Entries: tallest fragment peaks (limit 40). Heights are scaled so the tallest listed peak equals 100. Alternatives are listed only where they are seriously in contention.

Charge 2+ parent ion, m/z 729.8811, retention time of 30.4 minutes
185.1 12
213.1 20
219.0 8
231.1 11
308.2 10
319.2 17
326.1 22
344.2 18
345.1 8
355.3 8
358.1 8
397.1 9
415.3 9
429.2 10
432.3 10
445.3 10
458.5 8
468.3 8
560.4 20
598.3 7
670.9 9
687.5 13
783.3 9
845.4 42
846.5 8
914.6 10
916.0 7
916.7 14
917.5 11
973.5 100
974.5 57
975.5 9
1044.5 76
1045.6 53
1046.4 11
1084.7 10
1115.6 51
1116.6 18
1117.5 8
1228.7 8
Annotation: 319.2 = y3+; 432.3 = y4+; 560.4 = y5+; 845.4 = y8+; 916.7 = y9+; 973.5 = y10+; 1044.5 = y11+; 1115.6 = y12+; 1228.7 = y13+; 231.1 = b2+; 344.2 = b3+; 415.3 = b4+; 213.1 = b2-H2O+; 326.1 = b3-H2O+; 397.1 = b4-H2O+; 468.3 = b5-H2O+; 846.5 = y8+ isotope; 974.5 = y10+ isotope; 1045.6 = y11+ isotope; 1116.6 = y12+ isotope
Possible identities:
  ETLAAGADAVQIGSR [very high, 99%]
Theoretical neutral mass: 1457.7474 Da
Precursor error: +0.2 ppm
Bond coverage: 9 of 14
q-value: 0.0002
Observed mass: 1457.748 Da

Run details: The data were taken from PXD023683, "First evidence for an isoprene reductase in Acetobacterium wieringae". Digestion enzyme: trypsin. The instrument in this experiment was Orbitrap Fusion Lumos; ions were fragmented by HCD. Fragment m/z values are accurate only to about 0.5.